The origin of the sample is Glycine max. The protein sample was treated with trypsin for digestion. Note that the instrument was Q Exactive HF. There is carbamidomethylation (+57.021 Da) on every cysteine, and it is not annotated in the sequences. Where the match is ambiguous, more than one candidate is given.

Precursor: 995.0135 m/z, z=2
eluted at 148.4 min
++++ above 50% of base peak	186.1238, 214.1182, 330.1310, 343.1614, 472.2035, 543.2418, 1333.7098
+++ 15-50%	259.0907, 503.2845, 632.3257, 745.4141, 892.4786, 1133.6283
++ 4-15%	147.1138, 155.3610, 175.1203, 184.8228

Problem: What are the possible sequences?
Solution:
1. NVEEAIEALQFLENEIK [99%]

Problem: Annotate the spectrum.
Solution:
147.1138 y1 +K
503.2845 y4 +NEI
632.3257 y5 +E
745.4141 y6 +L
892.4786 y7 +F
1133.6283 y9 +LQ
1333.7098 y11 +EA
214.1182 b2 +NV
343.1614 b3 +E
472.2035 b4 +E
543.2418 b5 +A
186.1238 a2
259.0907 internal EE
330.1310 internal EEA

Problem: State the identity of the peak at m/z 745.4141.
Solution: m/z 745.4141 is labelled y6, which refers to the last 6 residues (LENEIK), charge 1+.

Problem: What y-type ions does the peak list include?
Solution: y1, y4, y5, y6, y7, y9 and y11.